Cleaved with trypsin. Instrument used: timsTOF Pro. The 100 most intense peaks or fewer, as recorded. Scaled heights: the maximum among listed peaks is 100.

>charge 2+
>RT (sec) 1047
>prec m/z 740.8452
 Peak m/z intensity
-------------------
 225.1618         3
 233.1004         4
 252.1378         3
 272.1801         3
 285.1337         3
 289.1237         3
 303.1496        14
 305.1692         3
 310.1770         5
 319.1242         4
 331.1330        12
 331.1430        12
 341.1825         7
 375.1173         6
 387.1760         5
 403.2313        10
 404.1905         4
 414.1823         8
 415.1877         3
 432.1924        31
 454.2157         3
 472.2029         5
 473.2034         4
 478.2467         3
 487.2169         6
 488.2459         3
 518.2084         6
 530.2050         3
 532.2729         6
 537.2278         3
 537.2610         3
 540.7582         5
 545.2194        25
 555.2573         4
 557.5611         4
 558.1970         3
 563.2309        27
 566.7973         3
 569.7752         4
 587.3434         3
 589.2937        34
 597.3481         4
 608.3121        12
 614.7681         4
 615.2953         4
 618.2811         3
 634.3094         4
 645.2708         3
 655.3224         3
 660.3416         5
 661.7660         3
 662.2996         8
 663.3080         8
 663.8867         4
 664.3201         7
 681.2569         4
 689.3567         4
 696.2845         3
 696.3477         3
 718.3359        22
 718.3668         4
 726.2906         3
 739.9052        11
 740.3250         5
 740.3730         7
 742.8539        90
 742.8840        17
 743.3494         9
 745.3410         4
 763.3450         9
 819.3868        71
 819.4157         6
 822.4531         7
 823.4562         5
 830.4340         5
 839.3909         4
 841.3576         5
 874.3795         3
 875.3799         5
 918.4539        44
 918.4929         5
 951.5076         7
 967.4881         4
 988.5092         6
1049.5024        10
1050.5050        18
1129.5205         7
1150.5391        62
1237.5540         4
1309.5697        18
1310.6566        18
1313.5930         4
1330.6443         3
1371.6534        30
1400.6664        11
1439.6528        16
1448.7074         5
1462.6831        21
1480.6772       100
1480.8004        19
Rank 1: (cam)-LC(cam)TMVTEGEVER (85%)
Formula: C59H101N17O23S2 | Calculated monoisotopic mass: 1479.6698 Da | Error: +4.1 ppm | Share of listed intensity explained: 46% | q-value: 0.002 | Neutral mass: 1479.676 Da
Explained peaks: y3 +VER (403.2313) | y4 +E (532.2729) | y5 +G (589.2937) | y6 +E (718.3359) | y7 +T (819.3868) | y8 +V (918.4539) | y9 +M (1049.5024) | y10 +T (1150.5391) | b2 +(cam)-LC(cam) (331.1430) | b3 +T (432.1924) | b4 +M (563.2309) | b5 +V (662.2996) | b6 +T (763.3450) | b3-H2O (414.1823) | b4-H2O (545.2194) | b6-H2O (745.3410) | b7-H2O (874.3795) | a2 (303.1496) | a5 (634.3094) | precursor (1480.6772) | b3-H2O M+1 (415.1877)